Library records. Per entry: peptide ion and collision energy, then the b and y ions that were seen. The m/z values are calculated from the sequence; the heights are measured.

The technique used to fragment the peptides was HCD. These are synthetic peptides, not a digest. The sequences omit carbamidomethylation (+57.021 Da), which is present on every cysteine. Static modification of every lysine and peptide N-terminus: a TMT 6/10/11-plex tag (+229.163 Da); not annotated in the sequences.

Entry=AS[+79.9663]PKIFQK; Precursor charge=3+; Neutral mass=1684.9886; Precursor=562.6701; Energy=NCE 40
301.207: 18.01 <b1>
376.276: 20.00 <y1>
461.762: 5.00 <b4++>
468.206: 9.00 <b2>
504.334: 12.00 <y2>
518.304: 4.00 <b5++>
561.376: 3.00 <y5++>
609.902: 100.00 <y6++>
651.403: 20.00 <y3>
764.487: 11.00 <y4>

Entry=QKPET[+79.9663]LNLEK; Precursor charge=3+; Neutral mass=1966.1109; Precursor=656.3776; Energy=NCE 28
358.247: 100.00 <b2++>
376.276: 60.01 <y1>
471.295: 83.01 <b4++>
505.318: 52.98 <y2>
675.365: 31.01 <b7++>
731.907: 14.00 <b8++>
732.445: 48.00 <y4>
796.428: 10.00 <b9++>
805.452: 7.00 <y9++>
845.529: 58.01 <y5>
1252.639: 8.00 <y8>

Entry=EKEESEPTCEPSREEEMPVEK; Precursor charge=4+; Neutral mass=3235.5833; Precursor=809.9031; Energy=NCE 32
351.223: 33.01 <y4++>
358.739: 5.00 <b2++>
359.213: 6.00 <b1>
376.276: 26.00 <y1>
416.744: 4.00 <y5++>
423.260: 18.01 <b3++>
487.782: 30.00 <b4++>
505.318: 23.00 <y2>
531.298: 16.00 <b5++>
595.819: 100.00 <b6++>
604.387: 10.00 <y3>
644.345: 8.00 <b7++>
673.335: 7.00 <b13+++>
682.994: 14.00 <y15+++>
694.869: 13.00 <b8++>
701.440: 58.98 <y4>
716.349: 13.00 <b14+++>
759.363: 23.00 <b15+++>
774.884: 11.00 <b9++>
780.400: 83.01 <y11++>
802.378: 56.98 <b16+++>
832.480: 21.00 <y5>
839.406: 68.02 <b10++>
844.922: 6.00 <y12++>
846.058: 39.99 <b17+++>
878.409: 9.00 <b18+++>
911.431: 10.00 <b19+++>
924.937: 12.00 <y13++>
954.446: 12.00 <b20+++>
960.133: 13.00 <y20+++>
961.523: 11.00 <y6>
975.461: 11.00 <y14++>
1023.987: 83.98 <y15++>
1088.509: 7.00 <y16++>
1090.565: 5.00 <y7>
1132.025: 25.00 <y17++>
1190.630: 16.00 <b6>
1196.546: 6.00 <y18++>
1203.063: 17.00 <b16++>
1219.608: 5.00 <y8>
1268.583: 28.00 <b17++>
1366.643: 5.00 <b19++>
1431.165: 4.00 <b20++>

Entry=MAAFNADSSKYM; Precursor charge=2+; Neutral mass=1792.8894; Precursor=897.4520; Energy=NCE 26
361.211: 74.12 <b1>
432.248: 62.35 <b2>
503.285: 76.46 <b3>
650.353: 37.65 <b4>
670.380: 11.77 <y3>
741.395: 78.81 <b10++>
757.412: 12.94 <y4>
764.396: 24.71 <b5>
822.926: 79.98 <b11++>
835.433: 21.18 <b6>
844.444: 100.00 <y5>
950.460: 78.81 <b7>
959.471: 16.47 <y6>
1030.508: 16.47 <y7>
1037.492: 4.71 <b8>
1124.524: 4.71 <b9>
1144.551: 20.00 <y8>
1291.619: 14.12 <y9>
1362.656: 12.94 <y10>
1433.693: 10.59 <y11>

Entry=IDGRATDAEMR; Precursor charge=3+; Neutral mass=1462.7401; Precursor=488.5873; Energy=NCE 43
175.119: 64.01 <y1>
306.159: 100.00 <y2>
336.206: 15.00 <b4++>
343.254: 22.00 <b1>
371.724: 1.00 <b5++>
422.248: 3.00 <b6++>
435.202: 7.00 <y3>
458.281: 54.98 <b2>
479.761: 73.00 <b7++>
503.740: 42.99 <y9++>
506.239: 50.00 <y4>
515.280: 18.99 <b8++>
561.254: 4.00 <y10++>
579.801: 17.00 <b9++>
621.266: 14.00 <y5>
645.321: 3.00 <b10++>
722.314: 10.00 <y6>
793.351: 10.00 <y7>
958.516: 1.00 <b7>

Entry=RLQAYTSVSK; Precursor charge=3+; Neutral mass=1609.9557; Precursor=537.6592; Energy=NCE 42
193.639: 7.00 <b1++>
250.181: 2.00 <b2++>
314.211: 14.00 <b3++>
349.729: 14.00 <b4++>
376.276: 28.00 <y1>
386.271: 6.00 <b1>
431.261: 18.01 <b5++>
463.308: 100.00 <y2>
481.785: 16.00 <b6++>
499.355: 9.00 <b2>
525.301: 18.99 <b7++>
562.376: 25.00 <y3>
574.835: 4.00 <b8++>
618.351: 3.00 <b9++>
649.408: 32.01 <y4>
698.451: 8.00 <b4>
750.456: 16.00 <y5>
861.514: 4.00 <b5>
913.519: 4.00 <y6>
962.562: 2.00 <b6>
984.556: 2.00 <y7>
1049.594: 5.00 <b7>
1148.662: 2.00 <b8>
1235.695: 1.00 <b9>